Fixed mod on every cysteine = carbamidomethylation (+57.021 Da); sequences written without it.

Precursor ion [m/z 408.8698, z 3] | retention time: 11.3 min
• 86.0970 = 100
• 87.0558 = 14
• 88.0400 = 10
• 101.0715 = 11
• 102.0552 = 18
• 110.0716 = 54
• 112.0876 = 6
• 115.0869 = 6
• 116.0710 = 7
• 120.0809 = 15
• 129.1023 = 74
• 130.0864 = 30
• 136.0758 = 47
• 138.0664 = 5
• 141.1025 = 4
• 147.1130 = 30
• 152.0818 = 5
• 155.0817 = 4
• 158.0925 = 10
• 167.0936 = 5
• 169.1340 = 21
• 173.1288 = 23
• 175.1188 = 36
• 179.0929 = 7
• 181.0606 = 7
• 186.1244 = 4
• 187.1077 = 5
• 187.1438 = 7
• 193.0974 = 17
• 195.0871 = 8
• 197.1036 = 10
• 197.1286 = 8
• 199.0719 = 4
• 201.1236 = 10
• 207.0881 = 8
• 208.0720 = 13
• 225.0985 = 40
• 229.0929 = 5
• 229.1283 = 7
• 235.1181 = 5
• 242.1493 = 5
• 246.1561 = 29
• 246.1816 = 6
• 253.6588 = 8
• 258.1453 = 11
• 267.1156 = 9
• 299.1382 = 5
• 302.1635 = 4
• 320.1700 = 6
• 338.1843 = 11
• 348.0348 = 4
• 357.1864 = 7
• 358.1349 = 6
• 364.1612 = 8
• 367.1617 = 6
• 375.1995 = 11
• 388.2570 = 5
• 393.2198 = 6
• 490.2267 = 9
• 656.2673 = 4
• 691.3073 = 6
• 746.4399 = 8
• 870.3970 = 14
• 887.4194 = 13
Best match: ISHPVSNDEAR
Match confidence: high
Monoisotopic mass: 1223.5895 Da | Precursor error: -1.5 ppm | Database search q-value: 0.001 | Precursor neutral mass: 1223.588 Da
Fragment assignments:
ion	m/z
imm. L/I	86.0970
imm. H	110.0716
y1	175.1188
y2	246.1561
a2	173.1288
imm. E	102.0552
imm. N	87.0558
y8-NH3	870.3970
y8	887.4194
b3	338.1843
y3	375.1995
y1-NH3	158.0925
b2	201.1236
imm. D	88.0400
y4	490.2267
y2-NH3	229.1283
y3-H2O	357.1864
imm. R-NH3	112.0876
y6	691.3073
b3-H2O	320.1700
b6-H2O++	302.1635

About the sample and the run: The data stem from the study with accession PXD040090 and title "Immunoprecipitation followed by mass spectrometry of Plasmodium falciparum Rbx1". Organism of origin: Plasmodium falciparum 3D7. Sample details: genotype: episomal PfRbx1-myc expression; treatment: Myc-Trap immunoprecipitation; extract: anti-Myc immunoprecipitate eluate. Digest: trypsin. Measured on Q Exactive HF (HCD).